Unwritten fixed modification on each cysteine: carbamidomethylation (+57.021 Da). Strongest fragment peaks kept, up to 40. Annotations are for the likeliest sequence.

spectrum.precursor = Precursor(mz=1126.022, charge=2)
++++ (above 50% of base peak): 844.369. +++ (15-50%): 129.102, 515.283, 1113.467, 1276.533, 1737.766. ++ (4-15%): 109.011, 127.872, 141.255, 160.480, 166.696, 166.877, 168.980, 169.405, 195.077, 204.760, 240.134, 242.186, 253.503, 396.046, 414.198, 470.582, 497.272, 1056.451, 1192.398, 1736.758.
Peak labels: 844.369 -> y8; 1056.451 -> y10; 1113.467 -> y11; 1276.533 -> y12; 1736.758 -> y16; 515.283 -> b5; 129.102 -> y1-H2O; 240.134 -> b3-H2O; 497.272 -> b5-H2O; 195.077 -> internal PN(-nh3); 242.186 -> internal IK; 1737.766 -> y16 isotope
Best match: GSIKEPLSYYGPDPN(-nh3)GEETSK, long shot, 35%

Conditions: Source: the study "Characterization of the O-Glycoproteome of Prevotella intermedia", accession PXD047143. Source organism: Prevotella intermedia ATCC 25611 = DSM 20706. Sample conditions: strain: ATCC 25611. Digestion enzyme: trypsin. Acquired on Orbitrap Fusion Lumos.